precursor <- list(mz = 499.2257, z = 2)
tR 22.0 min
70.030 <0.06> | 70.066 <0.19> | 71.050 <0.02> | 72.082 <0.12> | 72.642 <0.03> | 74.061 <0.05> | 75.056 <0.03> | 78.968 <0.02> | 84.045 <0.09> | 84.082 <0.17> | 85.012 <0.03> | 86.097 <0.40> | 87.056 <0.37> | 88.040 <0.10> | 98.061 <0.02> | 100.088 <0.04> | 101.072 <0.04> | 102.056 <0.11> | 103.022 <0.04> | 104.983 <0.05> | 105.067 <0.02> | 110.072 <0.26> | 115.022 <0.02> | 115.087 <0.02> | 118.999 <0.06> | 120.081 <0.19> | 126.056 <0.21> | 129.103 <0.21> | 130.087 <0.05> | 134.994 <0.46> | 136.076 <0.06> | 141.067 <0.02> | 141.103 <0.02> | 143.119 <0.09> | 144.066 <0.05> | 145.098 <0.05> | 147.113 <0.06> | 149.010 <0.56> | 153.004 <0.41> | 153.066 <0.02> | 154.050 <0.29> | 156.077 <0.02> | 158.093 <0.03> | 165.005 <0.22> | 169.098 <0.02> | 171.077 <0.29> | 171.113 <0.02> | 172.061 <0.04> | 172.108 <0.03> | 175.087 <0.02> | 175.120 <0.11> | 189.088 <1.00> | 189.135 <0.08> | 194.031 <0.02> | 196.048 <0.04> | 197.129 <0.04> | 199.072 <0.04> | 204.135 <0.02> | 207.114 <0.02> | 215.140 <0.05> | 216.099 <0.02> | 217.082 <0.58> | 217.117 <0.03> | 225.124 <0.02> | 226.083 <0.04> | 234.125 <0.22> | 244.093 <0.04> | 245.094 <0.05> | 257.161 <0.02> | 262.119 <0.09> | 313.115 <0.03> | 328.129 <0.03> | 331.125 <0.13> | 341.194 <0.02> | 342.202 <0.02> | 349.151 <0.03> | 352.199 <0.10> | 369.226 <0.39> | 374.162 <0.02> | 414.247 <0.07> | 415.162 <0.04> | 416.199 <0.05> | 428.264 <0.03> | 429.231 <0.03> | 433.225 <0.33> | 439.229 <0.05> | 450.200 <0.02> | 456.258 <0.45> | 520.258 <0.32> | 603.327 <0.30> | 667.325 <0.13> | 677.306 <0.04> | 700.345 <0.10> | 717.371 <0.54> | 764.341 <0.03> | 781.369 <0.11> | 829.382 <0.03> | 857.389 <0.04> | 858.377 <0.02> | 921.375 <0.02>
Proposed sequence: SENFSPM[Oxidation]R[Methyl]
Assignment confidence: very likely
Modifications: oxidation on M7 and methylation on R8
Formula: C41H64N12O15S
Calculated monoisotopic mass: 996.4335 Da
Precursor mass error: +3.4 ppm
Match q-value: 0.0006
Observed mass: 996.437 Da
Order not shown by the fragments: S1-E2, P6-M7
Labelled peaks: 189.088 is a2 | 217.082 is b2 | 717.371 is y6-CH4SO | 456.258 is y4-CH4SO | 369.226 is y3-CH4SO | 87.056 is imm N | 433.225 is y3 | 520.258 is y4 | 603.327 is y5-CH4SO | 70.066 is imm P | 120.081 is imm F | 331.125 is b3 | 667.325 is y5 | 102.056 is imm E | 781.369 is y6 | 84.045 is imm E-H2O | 189.135 is y1 | 416.199 is y3-NH3 | 199.072 is b2-H2O | 313.115 is b3-H2O | 764.341 is y6-NH3 | 349.151 is internal NFS | 172.108 is y1-NH3

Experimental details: Species listed for the study: Candidatus Kuenenia stuttgartensis and Candidatus Brocadia sapporoensis. Conditions of this sample: material: enrichment culture biomass. Proteins were digested with trypsin. Note that the data were acquired on Q Exactive with HCD fragmentation.